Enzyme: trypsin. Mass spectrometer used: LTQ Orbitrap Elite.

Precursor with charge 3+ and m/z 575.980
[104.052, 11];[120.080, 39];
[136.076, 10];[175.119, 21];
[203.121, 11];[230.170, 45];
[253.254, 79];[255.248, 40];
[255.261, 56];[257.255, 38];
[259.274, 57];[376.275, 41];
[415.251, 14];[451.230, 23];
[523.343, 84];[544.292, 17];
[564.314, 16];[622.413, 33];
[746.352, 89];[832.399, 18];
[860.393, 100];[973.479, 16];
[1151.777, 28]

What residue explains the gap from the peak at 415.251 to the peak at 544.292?
They sit 129.041 apart, and that matches glutamate (E) (residue mass 129.043).

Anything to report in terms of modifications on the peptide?
Yes, the following: a TMT 6/10/11-plex tag on the N-terminus and a TMT 6/10/11-plex tag on K11.

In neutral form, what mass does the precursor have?
The m/z less the proton mass (1.00728), all multiplied by 3, is 1724.918 Da.

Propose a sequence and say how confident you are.
(tmt)-GQESDNLMVFK(tmt) (99%)

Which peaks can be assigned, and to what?
376.275 → y1
523.343 → y2
622.413 → y3
415.251 → b2
544.292 → b3
746.352 → b5
860.393 → b6
973.479 → b7
832.399 → a6
104.052 → immonium M
120.080 → immonium F
230.170 → tag ion

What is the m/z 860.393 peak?
At m/z 860.393: b6, corresponding to the first 6 residues (GQESDN), charge 1+.

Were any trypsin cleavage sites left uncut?
No missed sites.

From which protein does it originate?
EF-hand domain-containing protein (MGAL_10B077379, A0A8B6GMK6), residues 38 to 48.

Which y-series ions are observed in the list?
y1, y2 and y3.